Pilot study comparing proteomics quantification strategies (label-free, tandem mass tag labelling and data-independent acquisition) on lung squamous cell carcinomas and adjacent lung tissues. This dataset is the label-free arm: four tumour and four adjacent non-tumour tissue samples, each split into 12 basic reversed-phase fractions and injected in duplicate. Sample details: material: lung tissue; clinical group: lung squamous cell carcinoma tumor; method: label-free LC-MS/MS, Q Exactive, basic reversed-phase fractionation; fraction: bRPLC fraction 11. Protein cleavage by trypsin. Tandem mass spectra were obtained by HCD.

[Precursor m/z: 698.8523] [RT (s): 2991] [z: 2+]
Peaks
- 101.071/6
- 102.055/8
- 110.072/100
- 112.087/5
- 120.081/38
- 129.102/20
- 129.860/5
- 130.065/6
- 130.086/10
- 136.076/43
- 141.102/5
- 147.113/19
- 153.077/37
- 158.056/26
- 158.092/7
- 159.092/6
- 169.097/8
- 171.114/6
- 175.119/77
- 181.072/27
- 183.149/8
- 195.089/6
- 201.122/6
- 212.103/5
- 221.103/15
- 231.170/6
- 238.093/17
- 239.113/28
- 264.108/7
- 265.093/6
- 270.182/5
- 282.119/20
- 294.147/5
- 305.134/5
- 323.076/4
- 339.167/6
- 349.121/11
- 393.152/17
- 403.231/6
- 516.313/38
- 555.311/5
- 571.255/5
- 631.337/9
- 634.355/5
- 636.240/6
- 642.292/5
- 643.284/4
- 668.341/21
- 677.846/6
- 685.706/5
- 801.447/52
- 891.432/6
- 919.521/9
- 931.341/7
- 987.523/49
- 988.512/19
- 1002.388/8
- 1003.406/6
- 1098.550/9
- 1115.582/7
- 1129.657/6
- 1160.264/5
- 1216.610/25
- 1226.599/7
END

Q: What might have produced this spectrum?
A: [Carbamyl]-HTQWGLDLLDR
How sure: 99%
Not ruled out: nothing close

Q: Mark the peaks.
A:
101.071: imm Q
110.072: imm H
112.087: imm R-NH3
153.077: a1
158.092: y1-NH3
159.092: imm W
171.114: internal GL
175.119: y1
181.072: b1
264.108: b2-H2O
282.119: b2
393.152: b3-NH3
403.231: y3
516.313: y4
631.337: y5
801.447: y7
987.523: y8
1098.550: y9-NH3
1115.582: y9

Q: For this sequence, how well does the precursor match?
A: m/z (calc) = 698.8520; error = +0.4 ppm.

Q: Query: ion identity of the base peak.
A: The ion observed at m/z 110.072 is imm H. It represents the immonium ion of histidine.

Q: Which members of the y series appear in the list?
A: y1, y3, y4, y5, y7, y8 and y9.